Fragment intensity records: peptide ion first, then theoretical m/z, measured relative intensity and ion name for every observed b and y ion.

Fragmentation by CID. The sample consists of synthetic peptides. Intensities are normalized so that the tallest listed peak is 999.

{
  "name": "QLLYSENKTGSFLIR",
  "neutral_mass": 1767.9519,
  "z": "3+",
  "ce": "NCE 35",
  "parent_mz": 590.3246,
  "mz": [288.203, 355.234, 397.232, 401.287, 518.297, 548.355, 582.822, 626.338, 635.388, 692.409, 707.870, 764.412, 793.457],
  "intensity": [95, 95, 48, 143, 428, 143, 143, 999, 143, 285, 904, 951, 190],
  "assignment": ["y2", "b3", "y7++", "y3", "b4", "y4", "y10++", "y11++", "y5", "y6", "y12++", "y13++", "y7"]
}

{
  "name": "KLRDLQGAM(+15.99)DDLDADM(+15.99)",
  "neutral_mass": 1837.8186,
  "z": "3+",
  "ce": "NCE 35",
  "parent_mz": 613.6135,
  "mz": [281.080, 352.117, 377.732, 441.761, 467.144, 513.314, 515.279, 572.793, 580.228, 630.306, 686.848, 744.362, 779.880, 811.478, 837.394, 855.869],
  "intensity": [70, 30, 30, 20, 30, 20, 30, 20, 30, 40, 210, 420, 579, 20, 999, 20],
  "assignment": ["y2", "y3", "b6++", "b8++", "y4", "b4", "b9++", "b10++", "y5", "b11++", "b12++", "b13++", "b14++", "b7", "b15++", "y15++"]
}

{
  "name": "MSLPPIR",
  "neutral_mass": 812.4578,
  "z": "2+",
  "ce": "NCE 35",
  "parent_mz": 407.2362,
  "mz": [219.080, 241.658, 298.200, 332.164, 385.256, 429.217, 482.309, 595.393, 639.353, 682.425],
  "intensity": [130, 90, 190, 190, 40, 10, 999, 270, 10, 200],
  "assignment": ["b2", "y4++", "y5++", "b3", "y3", "b4", "y4", "y5", "b6", "y6"]
}

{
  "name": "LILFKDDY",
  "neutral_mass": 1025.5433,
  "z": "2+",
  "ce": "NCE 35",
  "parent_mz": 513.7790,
  "mz": [182.081, 227.175, 340.259, 400.695, 423.242, 457.237, 487.328, 540.230, 687.298, 800.383, 845.477, 913.467],
  "intensity": [40, 370, 80, 70, 20, 10, 40, 50, 280, 999, 60, 30],
  "assignment": ["y1", "b2", "b3", "y6++", "b7++", "y7++", "b4", "y4", "y5", "y6", "b7", "y7"]
}

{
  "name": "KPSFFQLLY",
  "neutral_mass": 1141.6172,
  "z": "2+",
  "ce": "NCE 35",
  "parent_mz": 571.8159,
  "mz": [182.081, 226.155, 295.165, 368.195, 408.249, 424.737, 460.255, 481.279, 536.308, 607.324, 683.376, 735.382, 848.466, 961.551],
  "intensity": [240, 20, 180, 10, 40, 250, 60, 529, 40, 90, 40, 140, 679, 999],
  "assignment": ["y1", "b2", "y2", "b6++", "y3", "b7++", "b4", "b8++", "y4", "b5", "y5", "b6", "b7", "b8"]
}

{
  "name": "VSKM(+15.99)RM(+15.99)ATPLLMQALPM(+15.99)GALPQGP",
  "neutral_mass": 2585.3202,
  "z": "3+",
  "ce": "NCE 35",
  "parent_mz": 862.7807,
  "mz": [398.203, 469.233, 511.287, 574.302, 630.844, 696.364, 760.393, 795.912, 852.454, 883.434, 974.498, 996.518, 1003.009, 1038.527, 1063.052, 1067.555, 1095.069, 1143.596, 1195.614, 1207.625, 1236.136, 1326.654],
  "intensity": [180, 20, 30, 20, 40, 70, 20, 60, 90, 120, 20, 20, 10, 80, 70, 10, 999, 20, 20, 190, 110, 10],
  "assignment": ["y4", "b8++", "y5", "b10++", "b11++", "b12++", "b13++", "b14++", "b15++", "y9", "b17++", "y10", "b18++", "b19++", "y20++", "y11", "b20++", "b21++", "y12", "b22++", "b23++", "y13"]
}

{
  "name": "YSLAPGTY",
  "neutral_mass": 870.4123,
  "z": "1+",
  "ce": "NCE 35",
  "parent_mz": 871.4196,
  "mz": [283.129, 435.224, 437.203, 508.240, 589.298, 621.324, 690.346],
  "intensity": [30, 20, 999, 100, 10, 20, 130],
  "assignment": ["y2", "b4", "y4", "y5", "b6", "y6", "b7"]
}